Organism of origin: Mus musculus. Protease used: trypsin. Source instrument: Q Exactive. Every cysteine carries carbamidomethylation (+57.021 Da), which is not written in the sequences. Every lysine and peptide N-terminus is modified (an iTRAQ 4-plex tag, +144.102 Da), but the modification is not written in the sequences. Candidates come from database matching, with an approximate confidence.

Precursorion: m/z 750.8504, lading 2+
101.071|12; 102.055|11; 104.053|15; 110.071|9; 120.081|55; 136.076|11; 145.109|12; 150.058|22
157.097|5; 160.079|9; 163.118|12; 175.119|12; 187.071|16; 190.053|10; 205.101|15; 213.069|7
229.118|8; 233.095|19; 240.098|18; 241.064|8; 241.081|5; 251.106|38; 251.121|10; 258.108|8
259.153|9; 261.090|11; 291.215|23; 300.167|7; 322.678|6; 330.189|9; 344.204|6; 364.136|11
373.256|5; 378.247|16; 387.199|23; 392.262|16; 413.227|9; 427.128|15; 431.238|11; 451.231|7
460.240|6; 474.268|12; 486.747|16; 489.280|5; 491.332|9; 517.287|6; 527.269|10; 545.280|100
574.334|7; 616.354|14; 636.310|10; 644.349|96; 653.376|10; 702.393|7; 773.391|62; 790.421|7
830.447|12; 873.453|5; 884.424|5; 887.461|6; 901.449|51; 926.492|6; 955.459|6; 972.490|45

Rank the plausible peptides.
NATNVEQAFMTM (confidence 99%)

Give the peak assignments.
Imm-Q 101.07, Imm-E 102.06, Imm-M 104.05, Imm-F 120.08, cleaved tag 145.11, y1 150.06, internal VE 229.12, y2-H2O 233.10, internal EQ-H2O 240.10, y2 251.11, internal EQ 258.11, b1 259.15, b2 330.19, y3-H2O 364.14, b3-H2O 413.23, b3 431.24, a4 517.29, b4-H2O 527.27, b4 545.28, a5 616.35, b5 644.35, b6 773.39, a7 873.45, b7-NH3 884.42, b7 901.45, b8-NH3 955.46, b8 972.49